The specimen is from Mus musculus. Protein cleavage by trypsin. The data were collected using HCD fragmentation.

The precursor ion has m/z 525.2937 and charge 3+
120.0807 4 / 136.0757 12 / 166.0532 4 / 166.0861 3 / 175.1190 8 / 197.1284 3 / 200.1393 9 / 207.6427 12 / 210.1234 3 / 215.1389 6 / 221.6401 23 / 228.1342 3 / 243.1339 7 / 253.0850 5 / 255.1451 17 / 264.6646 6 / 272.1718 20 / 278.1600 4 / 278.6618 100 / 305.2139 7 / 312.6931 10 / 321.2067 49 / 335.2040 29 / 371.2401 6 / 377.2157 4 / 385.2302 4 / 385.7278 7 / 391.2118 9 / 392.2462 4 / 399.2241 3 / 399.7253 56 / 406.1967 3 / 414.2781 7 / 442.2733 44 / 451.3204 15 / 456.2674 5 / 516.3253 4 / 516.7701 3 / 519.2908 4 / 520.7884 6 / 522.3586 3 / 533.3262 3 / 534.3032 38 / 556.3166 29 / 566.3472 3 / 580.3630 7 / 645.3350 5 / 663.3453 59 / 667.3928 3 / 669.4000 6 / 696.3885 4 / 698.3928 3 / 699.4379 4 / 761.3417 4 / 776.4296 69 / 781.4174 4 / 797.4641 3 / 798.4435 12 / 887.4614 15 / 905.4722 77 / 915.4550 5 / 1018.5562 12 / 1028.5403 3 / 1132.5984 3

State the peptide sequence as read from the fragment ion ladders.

The neutral mass calculated from the precursor m/z 525.2937 and charge 3+ is 1572.859 Da.

y series, read from the C-terminus, starting from water plus a proton (19.018):
y1 175.1190: +156.1012 = R
y2 272.1718: +97.0528 = P
y3 371.2401: +99.0683 = V
y4 534.3032: +163.0631 = Y
y5 663.3453: +129.0421 = E
y6 776.4296: +113.0843 = L/I
y7 905.4722: +129.0426 = E
y8 1018.5562: +113.0840 = L/I
y9 1132.5984: +114.0422 = N
From the final y ion to the full peptide (MH+): 441.27 = H with the terminal +304.21

b ions read from the N-terminal end; the starting point is a proton (1.007):
b1 442.2733: +441.2660 = H with the terminal +304.21
b2 556.3166: +114.0433 = N
b3 669.4000: +113.0834 = L/I
b4 798.4435: +129.0435 = E

[+304.2071]-HNIEIEYVPR, calculated mass 1572.858 Da, is the peptide that was matched. Telling L from I takes more than these masses.

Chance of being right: 99%
Matched peaks:
175.1190  y1
272.1718  y2
371.2401  y3
534.3032  y4
663.3453  y5
776.4296  y6
905.4722  y7
1018.5562  y8
1132.5984  y9
442.2733  b1
221.6401  b1²⁺
556.3166  b2
278.6618  b2²⁺
669.4000  b3
335.2040  b3²⁺
798.4435  b4
399.7253  b4²⁺
456.2674  b5²⁺
520.7884  b6²⁺
255.1451  y2-NH3
645.3350  y5-H2O
887.4614  y7-H2O
781.4174  b4-NH3
391.2118  b4-NH3²⁺
414.2781  a1
519.2908  precursor-H2O³⁺
197.1284  VP internal
200.1393  NI-CO internal
215.1389  IE-CO internal
228.1342  NI internal
243.1339  IE internal
406.1967  IEY internal
136.0757  immonium Y
305.2139  cleaved tag